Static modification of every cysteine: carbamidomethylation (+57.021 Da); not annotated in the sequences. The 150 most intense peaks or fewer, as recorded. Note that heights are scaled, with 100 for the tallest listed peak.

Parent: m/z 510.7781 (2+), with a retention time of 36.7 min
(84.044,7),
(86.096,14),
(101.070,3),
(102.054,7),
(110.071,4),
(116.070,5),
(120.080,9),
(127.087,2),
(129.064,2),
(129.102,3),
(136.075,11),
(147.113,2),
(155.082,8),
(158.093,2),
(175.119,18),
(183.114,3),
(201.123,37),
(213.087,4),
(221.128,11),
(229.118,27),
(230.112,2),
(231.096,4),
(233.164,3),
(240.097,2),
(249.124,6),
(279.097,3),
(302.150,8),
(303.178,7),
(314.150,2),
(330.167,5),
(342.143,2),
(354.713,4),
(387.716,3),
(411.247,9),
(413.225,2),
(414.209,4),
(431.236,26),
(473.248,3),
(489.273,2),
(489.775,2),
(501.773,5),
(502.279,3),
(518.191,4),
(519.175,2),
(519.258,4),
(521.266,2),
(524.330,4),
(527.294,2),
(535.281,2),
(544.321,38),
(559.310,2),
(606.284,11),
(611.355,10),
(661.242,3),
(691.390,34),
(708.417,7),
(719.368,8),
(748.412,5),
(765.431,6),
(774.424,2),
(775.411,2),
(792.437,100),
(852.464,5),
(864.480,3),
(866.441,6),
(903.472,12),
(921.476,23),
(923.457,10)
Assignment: VETFLQQR (prob. 99%)
Molecular formula: C45H73N13O14
Mass error: +1.6 ppm
Matched intensity: 70%
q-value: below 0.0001
Protein: Uncharacterized protein (TGME49_230340, S8GB40)
Residues: 588-595
Organism: Toxoplasma gondii
Neutral mass: 1019.542 Da
Residues the ladder does not order: none
Explained peaks: 84.044 E-H2O immonium, 86.096 L/I immonium, 101.070 Q immonium, 102.054 E immonium, 120.080 F immonium, 158.093 y1-NH3, 175.119 y1, 201.123 a2, 213.087 internal-ET-H2O, 221.128 internal-TF-CO, 229.118 b2, 231.096 internal-ET, 249.124 internal-TF, 303.178 y2, 330.167 b3, 387.716 y6-H2O 2+, 413.225 y3-H2O, 414.209 y3-NH3, 431.236 y3, 501.773 precursor-H2O 2+, 502.279 precursor-H2O 2+ 13C, 527.294 y4-NH3, 544.321 y4, 691.390 y5, 774.424 y6-H2O, 775.411 y6-NH3, 792.437 y6, 903.472 y7-H2O, 921.476 y7

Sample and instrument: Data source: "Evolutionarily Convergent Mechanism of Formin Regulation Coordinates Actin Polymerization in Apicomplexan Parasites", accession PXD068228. Sampled organism(s): Toxoplasma gondii ME49. The sample: strain: ME49; extract: in-gel tryptic digest. Protein digestion was performed with trypsin. Spectrometer: Orbitrap Eclipse.